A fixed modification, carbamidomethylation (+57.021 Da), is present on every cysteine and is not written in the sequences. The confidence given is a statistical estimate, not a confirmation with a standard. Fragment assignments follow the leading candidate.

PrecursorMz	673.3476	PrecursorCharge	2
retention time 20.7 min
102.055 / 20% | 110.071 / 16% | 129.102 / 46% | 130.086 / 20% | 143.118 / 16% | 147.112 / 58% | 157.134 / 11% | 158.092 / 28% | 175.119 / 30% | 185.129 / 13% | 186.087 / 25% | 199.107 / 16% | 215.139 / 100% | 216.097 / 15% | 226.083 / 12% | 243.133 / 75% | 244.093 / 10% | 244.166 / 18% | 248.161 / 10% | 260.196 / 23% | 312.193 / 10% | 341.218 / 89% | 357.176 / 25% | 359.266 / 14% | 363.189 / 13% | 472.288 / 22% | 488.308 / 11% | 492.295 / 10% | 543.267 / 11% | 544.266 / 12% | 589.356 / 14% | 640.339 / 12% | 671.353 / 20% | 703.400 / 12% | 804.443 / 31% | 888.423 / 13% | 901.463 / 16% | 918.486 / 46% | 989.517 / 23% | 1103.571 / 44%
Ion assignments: 147.11 is y1, 260.20 is y2, 359.27 is y3, 488.31 is y4, 589.36 is y5, 703.40 is y6, 804.44 is y7, 918.49 is y8, 989.52 is y9, 1103.57 is y10, 243.13 is b2, 357.18 is b3, 129.10 is y1-H2O, 130.09 is y1-NH3, 901.46 is y8-NH3, 215.14 is a2, 158.09 is int. NA-CO, 186.09 is int. NA, 216.10 is int. NT, 226.08 is int. EN-H2O, 244.09 is int. EN, 102.06 is imm(E)
Peptide candidates:
  LENANTNTEVLK (0.99)
Mods: none
Molecular formula: C56H96N16O22
Error: -5.8 ppm
Intensity explained: 66%
Bonds covered: 10 of 11
Measured neutral mass: 1344.681 Da
Stretches of unproven order: L1-E2

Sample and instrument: The origin of the sample is Homo sapiens. Recorded for this sample: run type: fraction series; strain: MHCC97H; material: cells; health: hepatocellular carcinoma; method: Q Exactive, data-dependent LC-MS/MS. Fragmentation = HCD.